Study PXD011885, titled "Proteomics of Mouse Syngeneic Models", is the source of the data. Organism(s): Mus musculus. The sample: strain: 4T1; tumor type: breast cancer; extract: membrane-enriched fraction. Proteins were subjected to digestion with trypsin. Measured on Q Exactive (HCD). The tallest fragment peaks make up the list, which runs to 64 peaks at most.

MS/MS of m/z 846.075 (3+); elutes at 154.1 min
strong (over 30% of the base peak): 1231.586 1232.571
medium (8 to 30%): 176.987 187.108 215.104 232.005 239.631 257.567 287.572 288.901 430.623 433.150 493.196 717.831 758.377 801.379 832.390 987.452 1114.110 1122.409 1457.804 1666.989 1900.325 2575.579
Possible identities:
1. DVQMLDVYDLIPFDNPDGGVWK (confidence 60%)
Ions assigned: 758.377: y7 | 987.452: y9 | 1231.586: y11 | 215.104: b2 | 801.379: b7 | 187.108: a2 | 493.196: internal-DVYD